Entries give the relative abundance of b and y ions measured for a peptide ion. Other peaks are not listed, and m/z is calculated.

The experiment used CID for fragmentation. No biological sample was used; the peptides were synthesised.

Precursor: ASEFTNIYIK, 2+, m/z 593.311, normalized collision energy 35
260.197   14 (y2+);
288.119   13 (b3+);
376.221   1 (y6++);
423.260   68 (y3+);
435.187   21 (b4+);
449.755   2 (y7++);
514.277   40 (y8++);
536.235   30 (b5+);
536.344   30 (y4+);
557.793   19 (y9++);
650.278   43 (b6+);
650.387   43 (y5+);
751.435   86 (y6+);
763.362   28 (b7+);
898.503   100 (y7+);
926.425   14 (b8+);
1027.546   39 (y8+);
1039.510   37 (b9+);
1114.578   1 (y9+)

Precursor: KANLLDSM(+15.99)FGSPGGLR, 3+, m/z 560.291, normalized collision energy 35
173.116   1 (y3++);
175.119   1 (y1+);
200.139   1 (b2+);
201.627   1 (y4++);
250.153   29 (y5++);
270.679   1 (b5++);
288.203   1 (y2+);
293.669   8 (y6++);
314.182   3 (b3+);
322.180   2 (y7++);
328.192   1 (b6++);
345.224   4 (y3+);
371.708   2 (b7++);
395.714   18 (y8++);
402.246   17 (y4+);
427.266   19 (b4+);
445.226   29 (b8++);
469.232   8 (y9++);
499.299   100 (y5+);
512.748   10 (y10++);
518.760   45 (b9++);
540.350   21 (b5+);
547.271   25 (b10++);
570.261   7 (y11++);
586.331   29 (y6+);
590.787   54 (b11++);
626.803   15 (y12++);
639.313   4 (b12++);
643.352   52 (y7+);
655.377   21 (b6+);
667.824   2 (b13++);
683.345   5 (y13++);
696.335   1 (b14++);
740.367   1 (y14++);
742.409   10 (b7+);
752.877   2 (b15++);
775.885   1 (y15++);
790.421   30 (y8+);
889.445   33 (b8+);
937.456   1 (y9+);
1024.488   1 (y10+);
1036.513   6 (b9+);
1093.535   3 (b10+);
1139.515   1 (y11+);
1180.567   12 (b11+);
1252.599   1 (y12+)

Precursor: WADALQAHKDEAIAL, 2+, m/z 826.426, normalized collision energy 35
258.124   2 (b2+);
316.223   1 (y3+);
373.151   4 (b3+);
380.216   1 (y7++);
387.260   1 (y4+);
444.188   3 (b4+);
447.217   1 (b8++);
484.264   15 (y9++);
511.264   1 (b9++);
516.303   1 (y5+);
548.293   1 (y10++);
557.272   7 (b5+);
568.778   2 (b10++);
631.330   1 (y6+);
633.299   3 (b11++);
640.354   7 (y12++);
668.818   32 (b12++);
685.330   5 (b6+);
697.867   3 (y13++);
725.360   100 (b13++);
733.386   1 (y14++);
756.367   4 (b7+);
759.425   6 (y7+);
760.878   89 (b14++);
893.426   13 (b8+);
896.484   7 (y8+);
967.521   6 (y9+);
1021.521   3 (b9+);
1095.579   3 (y10+);
1136.548   3 (b10+);
1208.663   2 (y11+);
1265.591   4 (b11+);
1279.700   1 (y12+);
1336.628   5 (b12+);
1394.727   1 (y13+);
1449.712   1 (b13+);
1465.765   1 (y14+);
1520.749   1 (b14+)

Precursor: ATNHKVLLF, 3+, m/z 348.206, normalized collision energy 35
166.086   21 (y1+);
173.092   1 (b2+);
276.648   1 (b5++);
279.170   1 (y2+);
287.135   1 (b3+);
326.182   1 (b6++);
378.742   1 (y6++);
382.724   2 (b7++);
392.254   1 (y3+);
424.194   1 (b4+);
435.763   7 (y7++);
439.266   100 (b8++);
486.287   7 (y8++);
491.323   7 (y4+);
552.289   1 (b5+);
619.418   1 (y5+);
651.357   1 (b6+);
764.441   1 (b7+)

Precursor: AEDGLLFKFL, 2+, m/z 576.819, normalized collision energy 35
201.087   16 (b2+);
279.170   39 (y2+);
316.114   8 (b3+);
334.213   1 (y5++);
373.135   3 (b4+);
390.755   1 (y6++);
407.265   48 (y3+);
419.265   1 (y7++);
437.737   2 (b8++);
476.779   8 (y8++);
486.219   22 (b5+);
511.271   43 (b9++);
541.300   7 (y9++);
554.334   100 (y4+);
599.304   24 (b6+);
667.418   58 (y5+);
746.372   36 (b7+);
780.502   11 (y6+);
837.523   13 (y7+);
874.467   46 (b8+);
952.550   62 (y8+);
1021.535   36 (b9+);
1081.593   1 (y9+)

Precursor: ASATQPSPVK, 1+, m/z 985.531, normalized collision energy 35
331.161   2 (b4+);
343.234   24 (y3+);
430.266   5 (y4+);
459.220   3 (b5+);
527.319   100 (y5+);
556.273   2 (b6+);
643.305   7 (b7+);
655.377   5 (y6+);
740.357   1 (b8+);
756.425   14 (y7+);
827.462   15 (y8+);
839.426   10 (b9+);
914.494   4 (y9+)

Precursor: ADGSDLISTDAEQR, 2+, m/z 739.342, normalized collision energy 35
244.093   1 (b3+);
303.178   4 (y2+);
331.125   1 (b4+);
432.220   5 (y3+);
446.152   5 (b5+);
460.228   1 (y8++);
503.257   8 (y4+);
516.770   1 (y9++);
559.236   13 (b6+);
574.283   1 (y10++);
617.799   2 (y11++);
618.284   13 (y5+);
646.310   6 (y12++);
672.320   36 (b7+);
703.823   3 (y13++);
719.332   16 (y6+);
759.352   3 (b8+);
806.364   100 (y7+);
860.400   3 (b9+);
919.448   37 (y8+);
975.427   4 (b10+);
1032.532   8 (y9+);
1046.464   3 (b11+);
1147.559   4 (y10+);
1175.506   3 (b12+);
1234.591   1 (y11+);
1291.612   1 (y12+);
1303.565   2 (b13+)